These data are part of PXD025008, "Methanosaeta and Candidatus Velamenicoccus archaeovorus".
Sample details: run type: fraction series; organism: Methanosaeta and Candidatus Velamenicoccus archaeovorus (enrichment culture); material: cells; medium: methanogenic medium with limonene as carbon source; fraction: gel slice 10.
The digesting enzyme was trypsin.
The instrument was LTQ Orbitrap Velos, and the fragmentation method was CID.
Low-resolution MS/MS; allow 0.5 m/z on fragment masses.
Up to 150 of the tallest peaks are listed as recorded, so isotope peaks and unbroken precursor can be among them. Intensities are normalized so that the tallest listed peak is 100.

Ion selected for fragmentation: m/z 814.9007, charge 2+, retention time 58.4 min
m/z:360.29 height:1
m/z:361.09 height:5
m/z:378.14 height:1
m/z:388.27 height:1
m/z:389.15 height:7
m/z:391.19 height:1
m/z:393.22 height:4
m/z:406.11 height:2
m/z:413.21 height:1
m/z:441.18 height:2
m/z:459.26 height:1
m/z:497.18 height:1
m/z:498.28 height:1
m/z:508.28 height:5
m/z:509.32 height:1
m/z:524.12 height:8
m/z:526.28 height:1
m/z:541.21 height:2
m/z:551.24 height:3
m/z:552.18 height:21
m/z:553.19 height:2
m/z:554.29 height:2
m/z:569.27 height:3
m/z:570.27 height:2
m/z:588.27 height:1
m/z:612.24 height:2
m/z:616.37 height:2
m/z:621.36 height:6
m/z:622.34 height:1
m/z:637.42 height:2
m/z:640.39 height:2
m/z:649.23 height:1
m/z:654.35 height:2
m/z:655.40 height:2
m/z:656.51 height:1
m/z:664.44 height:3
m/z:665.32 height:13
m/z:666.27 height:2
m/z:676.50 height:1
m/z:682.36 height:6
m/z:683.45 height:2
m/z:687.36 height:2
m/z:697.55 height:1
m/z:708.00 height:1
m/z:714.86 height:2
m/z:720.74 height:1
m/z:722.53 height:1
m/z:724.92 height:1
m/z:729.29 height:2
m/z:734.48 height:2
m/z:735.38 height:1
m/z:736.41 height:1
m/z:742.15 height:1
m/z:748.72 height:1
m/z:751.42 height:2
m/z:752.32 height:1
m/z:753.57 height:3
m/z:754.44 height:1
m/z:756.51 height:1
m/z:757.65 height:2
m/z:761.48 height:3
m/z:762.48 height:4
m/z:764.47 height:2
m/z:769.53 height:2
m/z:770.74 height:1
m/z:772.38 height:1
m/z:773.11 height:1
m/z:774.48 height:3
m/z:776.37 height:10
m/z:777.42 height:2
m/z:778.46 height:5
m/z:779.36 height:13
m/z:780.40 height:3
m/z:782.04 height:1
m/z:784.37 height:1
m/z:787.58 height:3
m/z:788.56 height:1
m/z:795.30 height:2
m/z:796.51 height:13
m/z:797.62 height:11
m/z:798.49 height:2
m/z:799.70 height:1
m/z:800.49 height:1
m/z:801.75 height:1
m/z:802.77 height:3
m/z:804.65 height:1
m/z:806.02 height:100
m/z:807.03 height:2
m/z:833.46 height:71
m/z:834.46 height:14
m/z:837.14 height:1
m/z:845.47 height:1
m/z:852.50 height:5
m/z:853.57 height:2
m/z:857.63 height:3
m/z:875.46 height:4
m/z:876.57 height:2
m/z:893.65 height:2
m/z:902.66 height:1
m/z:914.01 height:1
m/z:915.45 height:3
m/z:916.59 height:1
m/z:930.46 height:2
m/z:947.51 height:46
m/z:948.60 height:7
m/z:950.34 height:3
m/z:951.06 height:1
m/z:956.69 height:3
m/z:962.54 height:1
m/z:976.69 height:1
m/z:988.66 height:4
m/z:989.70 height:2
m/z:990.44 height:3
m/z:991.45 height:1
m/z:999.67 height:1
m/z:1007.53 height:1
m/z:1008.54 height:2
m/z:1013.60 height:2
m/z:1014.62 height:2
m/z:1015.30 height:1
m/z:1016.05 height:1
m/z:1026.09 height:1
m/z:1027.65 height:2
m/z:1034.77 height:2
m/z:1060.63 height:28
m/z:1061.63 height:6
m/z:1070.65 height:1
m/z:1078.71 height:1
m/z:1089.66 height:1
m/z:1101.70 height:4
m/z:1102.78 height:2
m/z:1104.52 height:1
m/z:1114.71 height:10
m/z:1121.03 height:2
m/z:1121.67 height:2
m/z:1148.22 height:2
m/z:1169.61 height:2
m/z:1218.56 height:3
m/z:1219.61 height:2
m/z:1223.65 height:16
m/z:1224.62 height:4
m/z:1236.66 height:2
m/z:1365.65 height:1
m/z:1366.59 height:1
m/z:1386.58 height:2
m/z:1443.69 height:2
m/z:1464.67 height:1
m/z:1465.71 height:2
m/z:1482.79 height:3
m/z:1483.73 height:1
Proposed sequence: QGGYYLNPDIDFVK, 99%
Theoretical neutral mass: 1627.7882 Da; Mass error: -0.8 ppm; Explained intensity: 65%; Cleavages seen: 8 of 13; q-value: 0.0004; Measured neutral mass: 1627.787 Da; Stretches of unproven order: Q1-G2, G3-Y4, P8-D9, F12-K14
Fragment annotation:
b4-NH3+	389.15
y3+	393.22
y4+	508.28
y4+ isotope	509.32
b5-H2O+	551.24
b5-NH3+	552.18
b5-NH3+ isotope	553.19
b5+	569.27
y5+	621.36
y5+ isotope	622.34
a6+	654.35
b6-H2O+	664.44
b6-NH3+	665.32
b6-NH3+ isotope	666.27
b6+	682.36
b6+ isotope	683.45
b7-H2O+	778.46
b7-NH3+	779.36
b7-NH3+ isotope	780.40
b7+	796.51
parent-H2O++	806.02
y7+	833.46
y7+ isotope	834.46
b8-H2O+	875.46
b8-H2O+ isotope	876.57
y8+	947.51
y8+ isotope	948.60
b9-H2O+	990.44
b9+	1008.54
y9+	1060.63
y9+ isotope	1061.63
b11-H2O+	1218.56
y10+	1223.65
y10+ isotope	1224.62
y12+	1443.69
b13-NH3+	1465.71